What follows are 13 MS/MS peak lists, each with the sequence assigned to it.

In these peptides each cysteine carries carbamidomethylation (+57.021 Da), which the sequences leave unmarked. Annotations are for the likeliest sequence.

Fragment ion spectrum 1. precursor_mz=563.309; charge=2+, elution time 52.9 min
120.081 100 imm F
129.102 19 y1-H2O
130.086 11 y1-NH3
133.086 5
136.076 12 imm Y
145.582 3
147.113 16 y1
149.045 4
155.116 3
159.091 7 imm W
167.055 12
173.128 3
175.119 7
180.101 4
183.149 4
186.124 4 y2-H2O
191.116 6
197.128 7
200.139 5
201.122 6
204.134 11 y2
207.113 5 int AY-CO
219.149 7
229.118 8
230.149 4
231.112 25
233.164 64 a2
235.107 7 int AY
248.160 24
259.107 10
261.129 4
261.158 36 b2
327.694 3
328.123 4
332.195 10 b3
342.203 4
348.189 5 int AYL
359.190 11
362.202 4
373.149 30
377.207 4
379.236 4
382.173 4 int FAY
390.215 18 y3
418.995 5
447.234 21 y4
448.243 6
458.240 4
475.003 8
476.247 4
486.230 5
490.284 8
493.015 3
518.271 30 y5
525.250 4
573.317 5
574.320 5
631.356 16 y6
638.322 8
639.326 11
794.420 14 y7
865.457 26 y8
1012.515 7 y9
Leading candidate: LFAYLAGWGK [99%]
Modifications: none
Calculated monoisotopic mass: 1124.6019 Da
Cleavages seen: 9 of 9
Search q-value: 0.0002

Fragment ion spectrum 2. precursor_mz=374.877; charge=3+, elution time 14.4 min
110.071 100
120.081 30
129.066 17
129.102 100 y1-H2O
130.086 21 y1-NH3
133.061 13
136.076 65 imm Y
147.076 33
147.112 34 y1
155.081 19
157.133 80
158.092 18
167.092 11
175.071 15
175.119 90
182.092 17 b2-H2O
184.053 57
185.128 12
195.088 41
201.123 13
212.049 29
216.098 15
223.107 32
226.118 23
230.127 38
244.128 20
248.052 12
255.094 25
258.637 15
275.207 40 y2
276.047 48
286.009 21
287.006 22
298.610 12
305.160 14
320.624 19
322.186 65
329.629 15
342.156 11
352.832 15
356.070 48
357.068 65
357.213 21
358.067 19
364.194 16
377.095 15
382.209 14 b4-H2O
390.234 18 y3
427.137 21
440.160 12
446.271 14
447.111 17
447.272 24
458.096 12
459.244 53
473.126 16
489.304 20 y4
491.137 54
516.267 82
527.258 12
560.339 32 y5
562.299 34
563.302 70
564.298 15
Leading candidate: QALSYAVDKK [90%]
Modifications: none
Calculated monoisotopic mass: 1121.6081 Da
Cleavages seen: 5 of 9
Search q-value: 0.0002

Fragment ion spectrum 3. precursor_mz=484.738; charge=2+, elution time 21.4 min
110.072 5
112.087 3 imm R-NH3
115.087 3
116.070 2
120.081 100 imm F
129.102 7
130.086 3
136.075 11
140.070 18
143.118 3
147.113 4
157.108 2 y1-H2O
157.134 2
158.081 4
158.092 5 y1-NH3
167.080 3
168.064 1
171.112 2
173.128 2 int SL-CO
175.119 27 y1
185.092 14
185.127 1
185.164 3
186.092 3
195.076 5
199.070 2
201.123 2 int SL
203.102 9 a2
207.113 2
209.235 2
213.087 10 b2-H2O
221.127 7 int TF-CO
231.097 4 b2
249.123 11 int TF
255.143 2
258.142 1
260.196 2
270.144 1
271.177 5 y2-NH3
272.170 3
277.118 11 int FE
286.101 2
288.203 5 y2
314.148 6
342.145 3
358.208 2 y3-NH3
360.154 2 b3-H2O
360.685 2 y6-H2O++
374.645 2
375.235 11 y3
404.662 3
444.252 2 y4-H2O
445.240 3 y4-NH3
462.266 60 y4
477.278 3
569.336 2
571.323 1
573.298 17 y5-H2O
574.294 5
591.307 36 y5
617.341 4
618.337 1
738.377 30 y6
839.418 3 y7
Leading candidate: ETFESSLR [99%]
Modifications: none
Calculated monoisotopic mass: 967.4611 Da
Cleavages seen: 7 of 7
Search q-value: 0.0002

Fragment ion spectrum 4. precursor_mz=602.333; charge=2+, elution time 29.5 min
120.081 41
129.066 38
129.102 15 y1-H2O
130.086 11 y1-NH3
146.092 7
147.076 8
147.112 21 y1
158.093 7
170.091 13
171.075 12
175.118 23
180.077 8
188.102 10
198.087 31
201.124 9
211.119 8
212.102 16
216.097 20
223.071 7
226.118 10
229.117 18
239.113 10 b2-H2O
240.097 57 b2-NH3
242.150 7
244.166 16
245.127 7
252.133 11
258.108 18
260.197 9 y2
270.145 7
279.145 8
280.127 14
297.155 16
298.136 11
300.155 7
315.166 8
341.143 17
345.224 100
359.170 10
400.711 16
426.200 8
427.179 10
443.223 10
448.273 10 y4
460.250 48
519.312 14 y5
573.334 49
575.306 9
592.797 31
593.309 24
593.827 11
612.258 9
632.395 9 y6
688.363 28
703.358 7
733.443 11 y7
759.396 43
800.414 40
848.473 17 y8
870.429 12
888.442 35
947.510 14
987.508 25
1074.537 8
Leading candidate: QQVDTLASTLK [99%]
Modifications: none
Calculated monoisotopic mass: 1202.6507 Da
Cleavages seen: 7 of 10
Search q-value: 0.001

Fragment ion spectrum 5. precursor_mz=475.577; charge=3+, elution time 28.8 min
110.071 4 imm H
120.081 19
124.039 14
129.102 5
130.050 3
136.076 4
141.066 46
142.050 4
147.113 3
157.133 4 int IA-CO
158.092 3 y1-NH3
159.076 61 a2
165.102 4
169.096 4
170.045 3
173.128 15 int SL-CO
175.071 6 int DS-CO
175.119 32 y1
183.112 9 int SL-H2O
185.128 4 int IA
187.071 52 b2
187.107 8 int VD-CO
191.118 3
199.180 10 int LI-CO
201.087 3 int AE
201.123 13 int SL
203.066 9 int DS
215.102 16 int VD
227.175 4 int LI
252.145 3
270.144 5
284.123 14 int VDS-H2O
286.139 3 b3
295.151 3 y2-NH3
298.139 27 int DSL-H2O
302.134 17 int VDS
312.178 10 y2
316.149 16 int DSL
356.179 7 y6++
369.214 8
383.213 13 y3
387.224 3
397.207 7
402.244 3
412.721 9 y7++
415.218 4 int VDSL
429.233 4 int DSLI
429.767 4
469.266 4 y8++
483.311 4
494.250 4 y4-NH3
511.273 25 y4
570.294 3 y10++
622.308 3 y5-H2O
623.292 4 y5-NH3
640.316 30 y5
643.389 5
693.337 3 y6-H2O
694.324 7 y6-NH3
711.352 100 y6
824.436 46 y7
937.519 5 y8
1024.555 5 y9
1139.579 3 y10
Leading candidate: GEVDSLIAEQAHR [99%]
Modifications: none
Calculated monoisotopic mass: 1423.7056 Da
Cleavages seen: 11 of 12
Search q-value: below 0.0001

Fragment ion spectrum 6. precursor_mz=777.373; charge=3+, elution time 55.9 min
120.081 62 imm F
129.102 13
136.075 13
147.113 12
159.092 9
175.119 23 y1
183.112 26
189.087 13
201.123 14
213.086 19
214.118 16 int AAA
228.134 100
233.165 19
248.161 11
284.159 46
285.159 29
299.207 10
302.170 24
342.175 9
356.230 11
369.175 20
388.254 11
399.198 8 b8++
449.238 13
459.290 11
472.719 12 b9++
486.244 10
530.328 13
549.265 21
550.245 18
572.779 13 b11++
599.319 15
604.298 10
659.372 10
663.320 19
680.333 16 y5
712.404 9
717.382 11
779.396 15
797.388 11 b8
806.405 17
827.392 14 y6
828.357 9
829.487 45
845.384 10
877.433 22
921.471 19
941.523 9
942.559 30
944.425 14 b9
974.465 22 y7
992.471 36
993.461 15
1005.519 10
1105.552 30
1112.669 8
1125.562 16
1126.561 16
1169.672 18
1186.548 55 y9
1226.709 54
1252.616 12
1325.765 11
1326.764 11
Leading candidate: FAAAHGLEM(ox)VTPDFFFTQER [90%]
Modifications: oxidation on M9
Calculated monoisotopic mass: 2329.0838 Da
Cleavages seen: 7 of 19
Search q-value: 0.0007

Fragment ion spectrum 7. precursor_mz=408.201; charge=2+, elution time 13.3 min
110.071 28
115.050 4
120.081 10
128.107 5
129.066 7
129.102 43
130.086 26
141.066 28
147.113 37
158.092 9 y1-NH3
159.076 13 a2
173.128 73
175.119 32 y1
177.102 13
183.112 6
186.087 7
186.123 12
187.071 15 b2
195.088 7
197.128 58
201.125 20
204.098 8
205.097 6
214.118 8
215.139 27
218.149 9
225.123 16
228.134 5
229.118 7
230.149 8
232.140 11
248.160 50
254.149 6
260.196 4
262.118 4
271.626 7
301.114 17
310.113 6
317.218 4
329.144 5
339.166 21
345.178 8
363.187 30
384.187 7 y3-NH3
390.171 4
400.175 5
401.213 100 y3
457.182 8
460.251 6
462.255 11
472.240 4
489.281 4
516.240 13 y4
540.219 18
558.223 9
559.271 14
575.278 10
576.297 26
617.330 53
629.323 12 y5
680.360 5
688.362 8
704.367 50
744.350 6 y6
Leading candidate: ADLDPER [99%]
Modifications: none
Calculated monoisotopic mass: 814.3821 Da
Cleavages seen: 5 of 6
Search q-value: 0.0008

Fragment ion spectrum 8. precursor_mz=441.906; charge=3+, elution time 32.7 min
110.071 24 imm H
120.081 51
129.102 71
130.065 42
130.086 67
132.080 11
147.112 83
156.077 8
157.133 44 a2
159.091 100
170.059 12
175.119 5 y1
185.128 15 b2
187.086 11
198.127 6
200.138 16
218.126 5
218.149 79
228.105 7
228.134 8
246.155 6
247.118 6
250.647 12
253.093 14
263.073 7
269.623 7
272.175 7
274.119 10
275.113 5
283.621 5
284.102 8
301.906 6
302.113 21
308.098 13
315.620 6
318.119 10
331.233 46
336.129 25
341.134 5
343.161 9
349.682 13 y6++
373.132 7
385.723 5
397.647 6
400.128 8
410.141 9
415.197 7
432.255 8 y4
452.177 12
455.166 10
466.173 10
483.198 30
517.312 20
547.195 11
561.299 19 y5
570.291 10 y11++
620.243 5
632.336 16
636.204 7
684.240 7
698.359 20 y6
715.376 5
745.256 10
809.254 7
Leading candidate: ALGGLDVHEISGR [90%]
Modifications: none
Calculated monoisotopic mass: 1322.6943 Da
Cleavages seen: 5 of 12
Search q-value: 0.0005

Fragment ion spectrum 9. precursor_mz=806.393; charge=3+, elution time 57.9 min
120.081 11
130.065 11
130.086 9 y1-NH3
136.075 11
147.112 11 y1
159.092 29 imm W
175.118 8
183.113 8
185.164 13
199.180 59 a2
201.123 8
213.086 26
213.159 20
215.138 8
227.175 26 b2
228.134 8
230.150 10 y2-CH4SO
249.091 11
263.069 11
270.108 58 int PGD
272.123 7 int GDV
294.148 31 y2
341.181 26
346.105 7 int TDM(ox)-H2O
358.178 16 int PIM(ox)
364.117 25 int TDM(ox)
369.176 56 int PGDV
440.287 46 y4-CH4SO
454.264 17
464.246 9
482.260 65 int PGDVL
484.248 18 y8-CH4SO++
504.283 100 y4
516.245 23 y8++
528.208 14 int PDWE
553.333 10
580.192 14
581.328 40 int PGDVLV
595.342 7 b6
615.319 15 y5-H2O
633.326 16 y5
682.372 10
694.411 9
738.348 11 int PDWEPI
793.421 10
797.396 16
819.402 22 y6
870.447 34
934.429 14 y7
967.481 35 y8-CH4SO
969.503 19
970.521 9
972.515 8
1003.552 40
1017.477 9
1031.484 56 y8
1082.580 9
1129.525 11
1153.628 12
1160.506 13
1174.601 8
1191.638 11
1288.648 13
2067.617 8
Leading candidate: ILPGDVLVTDM(ox)TDPDWEPIM(ox)K [90%]
Modifications: oxidation on M11 and oxidation on M20
Calculated monoisotopic mass: 2416.1542 Da
Cleavages seen: 9 of 20
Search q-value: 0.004

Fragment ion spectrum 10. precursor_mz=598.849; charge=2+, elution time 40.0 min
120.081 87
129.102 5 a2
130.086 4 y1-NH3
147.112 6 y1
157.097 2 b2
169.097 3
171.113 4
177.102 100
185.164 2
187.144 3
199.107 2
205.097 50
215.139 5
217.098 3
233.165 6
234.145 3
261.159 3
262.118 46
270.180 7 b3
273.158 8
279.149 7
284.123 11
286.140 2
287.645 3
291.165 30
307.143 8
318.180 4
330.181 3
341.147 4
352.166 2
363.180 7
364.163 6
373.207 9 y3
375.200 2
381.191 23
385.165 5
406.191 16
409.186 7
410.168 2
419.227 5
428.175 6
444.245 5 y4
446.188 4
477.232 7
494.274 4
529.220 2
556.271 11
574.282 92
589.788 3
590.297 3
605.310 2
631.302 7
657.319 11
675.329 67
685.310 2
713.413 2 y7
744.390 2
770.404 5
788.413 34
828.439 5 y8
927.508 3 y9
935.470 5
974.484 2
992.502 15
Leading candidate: VGLVDAVVAPEK [90%]
Modifications: none
Calculated monoisotopic mass: 1195.6812 Da
Cleavages seen: 7 of 11
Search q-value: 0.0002

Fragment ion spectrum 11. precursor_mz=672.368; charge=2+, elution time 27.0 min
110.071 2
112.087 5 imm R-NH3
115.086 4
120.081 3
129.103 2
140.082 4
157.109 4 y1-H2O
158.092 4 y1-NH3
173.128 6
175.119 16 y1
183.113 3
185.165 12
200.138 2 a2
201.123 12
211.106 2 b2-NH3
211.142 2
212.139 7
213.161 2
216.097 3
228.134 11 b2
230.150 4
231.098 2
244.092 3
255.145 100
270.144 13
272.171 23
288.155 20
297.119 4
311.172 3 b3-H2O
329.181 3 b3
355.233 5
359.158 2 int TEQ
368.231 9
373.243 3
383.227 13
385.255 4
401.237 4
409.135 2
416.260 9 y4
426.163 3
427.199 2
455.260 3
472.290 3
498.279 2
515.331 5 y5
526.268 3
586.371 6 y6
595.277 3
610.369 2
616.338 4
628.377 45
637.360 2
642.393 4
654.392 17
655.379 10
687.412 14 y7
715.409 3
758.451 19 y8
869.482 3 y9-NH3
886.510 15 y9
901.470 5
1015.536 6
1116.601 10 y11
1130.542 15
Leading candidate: LNTEQATAVGAIR [99%]
Modifications: none
Calculated monoisotopic mass: 1342.7205 Da
Cleavages seen: 9 of 12
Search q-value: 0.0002

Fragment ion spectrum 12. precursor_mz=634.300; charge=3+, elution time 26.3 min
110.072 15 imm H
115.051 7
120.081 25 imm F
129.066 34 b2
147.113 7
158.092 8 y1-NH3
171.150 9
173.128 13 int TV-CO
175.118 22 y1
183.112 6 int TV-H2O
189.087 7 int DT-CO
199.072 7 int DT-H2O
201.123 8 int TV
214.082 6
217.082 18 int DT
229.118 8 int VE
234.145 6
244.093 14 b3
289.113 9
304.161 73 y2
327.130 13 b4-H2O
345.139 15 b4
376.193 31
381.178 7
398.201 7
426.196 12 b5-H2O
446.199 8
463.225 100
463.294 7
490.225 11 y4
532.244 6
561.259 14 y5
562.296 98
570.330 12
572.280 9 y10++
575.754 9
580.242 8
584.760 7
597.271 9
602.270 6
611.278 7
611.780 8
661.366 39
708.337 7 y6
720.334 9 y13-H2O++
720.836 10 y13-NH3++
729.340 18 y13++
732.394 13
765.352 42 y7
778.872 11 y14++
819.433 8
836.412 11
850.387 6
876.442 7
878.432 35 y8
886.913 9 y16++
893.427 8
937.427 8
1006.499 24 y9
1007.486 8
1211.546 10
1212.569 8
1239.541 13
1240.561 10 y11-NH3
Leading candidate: GADTVEANHQLGFAADER [99%]
Modifications: none
Calculated monoisotopic mass: 1899.8711 Da
Cleavages seen: 13 of 17
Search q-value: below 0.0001

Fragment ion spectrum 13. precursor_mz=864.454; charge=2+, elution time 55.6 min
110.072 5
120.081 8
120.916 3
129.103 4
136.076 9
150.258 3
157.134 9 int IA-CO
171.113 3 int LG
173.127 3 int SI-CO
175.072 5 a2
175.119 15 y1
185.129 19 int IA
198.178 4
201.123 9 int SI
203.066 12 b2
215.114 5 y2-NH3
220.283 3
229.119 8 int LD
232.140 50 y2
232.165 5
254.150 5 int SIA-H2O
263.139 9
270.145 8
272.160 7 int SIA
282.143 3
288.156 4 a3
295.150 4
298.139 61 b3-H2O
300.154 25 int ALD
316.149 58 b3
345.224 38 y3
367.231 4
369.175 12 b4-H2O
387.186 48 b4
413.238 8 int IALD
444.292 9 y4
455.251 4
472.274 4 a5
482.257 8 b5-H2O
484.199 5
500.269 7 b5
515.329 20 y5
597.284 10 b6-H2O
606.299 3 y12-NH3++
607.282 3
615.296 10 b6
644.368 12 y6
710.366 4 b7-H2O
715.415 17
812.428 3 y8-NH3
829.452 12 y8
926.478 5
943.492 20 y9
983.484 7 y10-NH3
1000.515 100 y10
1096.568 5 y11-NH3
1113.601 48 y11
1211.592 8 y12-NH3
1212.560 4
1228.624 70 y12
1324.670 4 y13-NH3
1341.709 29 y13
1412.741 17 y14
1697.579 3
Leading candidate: DSIALDLGNNAEAVIGR [99%]
Modifications: none
Calculated monoisotopic mass: 1726.8850 Da
Cleavages seen: 14 of 16
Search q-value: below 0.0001

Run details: Proteolytic enzyme: trypsin. Precursors were fragmented using HCD; instrument: Q Exactive.